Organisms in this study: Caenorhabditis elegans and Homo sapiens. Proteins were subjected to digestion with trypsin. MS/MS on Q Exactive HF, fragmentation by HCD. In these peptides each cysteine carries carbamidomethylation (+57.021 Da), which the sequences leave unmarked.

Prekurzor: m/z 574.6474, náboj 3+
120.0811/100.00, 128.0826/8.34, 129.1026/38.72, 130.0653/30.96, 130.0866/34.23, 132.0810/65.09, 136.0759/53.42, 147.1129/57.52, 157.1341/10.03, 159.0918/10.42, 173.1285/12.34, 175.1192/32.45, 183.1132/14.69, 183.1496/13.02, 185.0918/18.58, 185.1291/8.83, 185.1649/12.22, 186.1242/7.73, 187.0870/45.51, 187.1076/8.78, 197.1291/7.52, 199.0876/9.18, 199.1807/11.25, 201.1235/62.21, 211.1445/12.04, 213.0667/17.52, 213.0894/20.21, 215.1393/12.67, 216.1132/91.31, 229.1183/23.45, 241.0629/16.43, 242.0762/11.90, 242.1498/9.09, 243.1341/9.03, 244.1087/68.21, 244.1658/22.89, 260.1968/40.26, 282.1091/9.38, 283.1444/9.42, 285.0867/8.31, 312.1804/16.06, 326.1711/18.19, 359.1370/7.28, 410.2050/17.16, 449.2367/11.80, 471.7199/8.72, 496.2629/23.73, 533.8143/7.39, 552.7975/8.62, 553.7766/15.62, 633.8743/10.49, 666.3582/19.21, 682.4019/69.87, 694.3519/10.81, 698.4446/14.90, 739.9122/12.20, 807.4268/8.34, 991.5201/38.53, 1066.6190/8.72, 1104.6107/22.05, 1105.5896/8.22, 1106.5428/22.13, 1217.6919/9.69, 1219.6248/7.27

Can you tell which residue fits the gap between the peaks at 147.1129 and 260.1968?
The spacing of 113.0839 matches leucine or isoleucine (L/I), whose residue mass is 113.0841.

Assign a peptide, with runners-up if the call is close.
GWDPSLPRDPVEILK
Reliability: 0.99
Close rivals: none found

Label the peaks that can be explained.
147.1129  y1
260.1968  y2
698.4446  y6
1066.6190  y9
533.8143  y9^2
633.8743  y11^2
682.4019  y12^2
739.9122  y13^2
244.1087  b2
359.1370  b3
129.1026  y1-18
130.0866  y1-17
216.1132  a2
326.1711  internal PVE
666.3582  internal PSLPRD
694.3519  internal PRDPVE
159.0918  imm. W

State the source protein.
DNA damage-binding protein 1 (ddb-1, Q21554, Caenorhabditis elegans), residues 1111 to 1125.